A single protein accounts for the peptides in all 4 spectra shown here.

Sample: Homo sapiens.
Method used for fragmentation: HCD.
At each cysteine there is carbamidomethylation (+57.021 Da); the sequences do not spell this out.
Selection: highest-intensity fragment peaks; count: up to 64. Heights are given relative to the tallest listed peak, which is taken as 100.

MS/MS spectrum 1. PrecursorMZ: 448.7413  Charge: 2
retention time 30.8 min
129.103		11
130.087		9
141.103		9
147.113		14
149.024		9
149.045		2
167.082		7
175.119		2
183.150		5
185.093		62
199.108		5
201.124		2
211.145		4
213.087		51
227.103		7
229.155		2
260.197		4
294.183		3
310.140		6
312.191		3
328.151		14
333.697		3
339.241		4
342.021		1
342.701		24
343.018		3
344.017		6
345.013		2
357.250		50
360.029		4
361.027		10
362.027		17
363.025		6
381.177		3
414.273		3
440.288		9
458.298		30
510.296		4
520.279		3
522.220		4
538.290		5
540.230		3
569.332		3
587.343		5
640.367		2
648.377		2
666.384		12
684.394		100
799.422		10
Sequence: PDPETPLK (confident)
What each peak is:
684.394 → y6+
185.093 → a2+
213.087 → b2+
357.250 → y3+
458.298 → y4+
342.701 → y6++
328.151 → int PET
147.113 → y1+
666.384 → y6-H2O+
129.103 → y1-H2O+
799.422 → y7+
130.087 → y1-NH3+
440.288 → y4-H2O+
227.103 → int PE
310.140 → b3+
538.290 → int PETPL
587.343 → y5+
183.150 → int PL-CO
199.108 → int TP
339.241 → y3-H2O+
260.197 → y2+
211.145 → int PL
522.220 → b5-H2O+
294.183 → int TPL-H2O
540.230 → b5+
312.191 → int TPL
569.332 → y5-H2O+
333.697 → y6-H2O++

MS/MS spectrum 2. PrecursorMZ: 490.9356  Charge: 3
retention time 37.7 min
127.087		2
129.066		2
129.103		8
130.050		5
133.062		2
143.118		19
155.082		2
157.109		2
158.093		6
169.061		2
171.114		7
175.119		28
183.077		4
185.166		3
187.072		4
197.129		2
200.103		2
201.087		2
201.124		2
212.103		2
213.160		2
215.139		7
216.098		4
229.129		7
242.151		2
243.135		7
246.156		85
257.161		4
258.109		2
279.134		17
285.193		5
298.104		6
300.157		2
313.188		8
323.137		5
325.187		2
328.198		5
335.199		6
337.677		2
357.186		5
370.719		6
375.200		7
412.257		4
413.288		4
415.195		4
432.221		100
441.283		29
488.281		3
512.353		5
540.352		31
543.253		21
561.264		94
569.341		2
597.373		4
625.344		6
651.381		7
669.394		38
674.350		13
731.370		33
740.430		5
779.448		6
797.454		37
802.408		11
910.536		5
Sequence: KGAALVEAGLEGEAR (confident)
What each peak is:
432.221 → y4+
561.264 → y5+
246.156 → y2+
669.394 → b7+
797.454 → b9+
731.370 → y7+
540.352 → b6+
441.283 → b5+
175.119 → y1+
543.253 → y5-H2O+
143.118 → int GL-CO
674.350 → y6+
802.408 → y8+
313.188 → int GAAL
651.381 → b7-H2O+
215.139 → int LE-CO
171.114 → int GL
229.129 → y2-NH3+
243.135 → int LE
375.200 → y3+
779.448 → b9-H2O+
370.719 → b8++
158.093 → y1-NH3+
335.199 → b7++
740.430 → b8+
357.186 → y3-H2O+
512.353 → a6+
328.198 → b4+
910.536 → b10+
413.288 → a5+
183.077 → int EA-H2O
415.195 → y4-NH3+
257.161 → b3+
187.072 → int EG
185.166 → int LV-CO
201.087 → int EA
129.066 → int GA
337.677 → y6++
169.061 → int EG-H2O
157.109 → y1-H2O+
242.151 → int AGL
300.157 → int VEA
258.109 → int EAG
213.160 → int LV
200.103 → int GAA

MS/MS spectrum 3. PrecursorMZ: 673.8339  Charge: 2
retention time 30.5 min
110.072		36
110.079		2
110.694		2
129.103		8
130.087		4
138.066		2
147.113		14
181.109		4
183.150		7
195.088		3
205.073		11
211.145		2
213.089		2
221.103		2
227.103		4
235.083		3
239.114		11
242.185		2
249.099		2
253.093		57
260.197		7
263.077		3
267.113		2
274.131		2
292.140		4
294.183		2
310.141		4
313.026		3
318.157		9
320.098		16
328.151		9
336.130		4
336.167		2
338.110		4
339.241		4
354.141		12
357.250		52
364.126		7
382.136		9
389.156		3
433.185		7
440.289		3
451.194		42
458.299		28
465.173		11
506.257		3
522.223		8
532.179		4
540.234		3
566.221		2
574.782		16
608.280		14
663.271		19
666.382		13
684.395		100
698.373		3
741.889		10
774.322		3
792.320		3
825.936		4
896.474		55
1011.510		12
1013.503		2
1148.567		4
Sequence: PTHDPDPETPLK (confident)
What each peak is:
684.395 → y6+
253.093 → int HD
896.474 → y8+
357.250 → y3+
451.194 → b4+
110.072 → H immonium
458.299 → y4+
663.271 → b6+
574.782 → y10++
147.113 → y1+
666.382 → y6-H2O+
1011.510 → y9+
354.141 → int THD
239.114 → int TH
465.173 → int HDPD
328.151 → int PET
318.157 → b3-H2O+
129.103 → y1-H2O+
183.150 → int PL-CO
260.197 → y2+
433.185 → b4-H2O+
310.141 → int PDP
1148.567 → y10+
336.130 → int THD-H2O
339.241 → y3-H2O+
130.087 → y1-NH3+
227.103 → int PE
506.257 → y9++
440.289 → y4-H2O+
540.234 → int PDPET
211.145 → int PL
336.167 → b3+
242.185 → y2-H2O+
213.089 → int DP
221.103 → int TH-H2O

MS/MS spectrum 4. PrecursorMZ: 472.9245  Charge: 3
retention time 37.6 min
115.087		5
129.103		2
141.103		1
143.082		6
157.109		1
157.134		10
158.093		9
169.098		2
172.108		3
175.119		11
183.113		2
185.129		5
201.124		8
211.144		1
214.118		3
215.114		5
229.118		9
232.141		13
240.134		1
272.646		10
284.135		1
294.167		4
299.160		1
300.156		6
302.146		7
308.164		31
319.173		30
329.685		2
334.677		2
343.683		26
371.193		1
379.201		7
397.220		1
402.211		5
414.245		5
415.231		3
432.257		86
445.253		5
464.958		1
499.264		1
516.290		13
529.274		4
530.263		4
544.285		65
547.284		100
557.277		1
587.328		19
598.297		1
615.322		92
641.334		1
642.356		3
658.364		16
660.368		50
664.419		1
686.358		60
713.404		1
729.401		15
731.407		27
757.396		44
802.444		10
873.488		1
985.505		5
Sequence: RSSAAAAAALDLSGR (confident)
What each peak is:
547.284 → y5+
615.322 → b7+
432.257 → y4+
544.285 → b6+
686.358 → b8+
660.368 → y6+
757.396 → b9+
308.164 → b7++
319.173 → y3+
731.407 → y7+
343.683 → b8++
587.328 → a7+
658.364 → a8+
729.401 → a9+
232.141 → y2+
516.290 → a6+
175.119 → y1+
802.444 → y8+
272.646 → b6++
157.134 → int AL-CO
158.093 → y1-NH3+
229.118 → int LD
201.124 → int LS
302.146 → y3-NH3+
379.201 → b9++
143.082 → int AA
300.156 → int ALD
185.129 → int AL
115.087 → int AA-CO
215.114 → y2-NH3+
985.505 → b11+
414.245 → y4-H2O+
402.211 → b4+
529.274 → y5-H2O+
530.263 → y5-NH3+
642.356 → y6-H2O+
415.231 → y4-NH3+
214.118 → int AAA
334.677 → b8-H2O++
183.113 → int LS-H2O
371.193 → int AALD
873.488 → y9+
299.160 → b7-H2O++
157.109 → y1-H2O+
598.297 → b7-NH3+

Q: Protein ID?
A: Protein phosphatase 1 regulatory subunit 15A (PPP1R15A, O75807).

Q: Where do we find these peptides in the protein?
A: KGAALVEAGLEGEAR (51-65), PTHDPDPETPLK (541-552), PDPETPLK (545-552), RSSAAAAAALDLSGR (658-672).

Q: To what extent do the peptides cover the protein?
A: The sequence coverage is 42 of 674 residues, equal to 6%.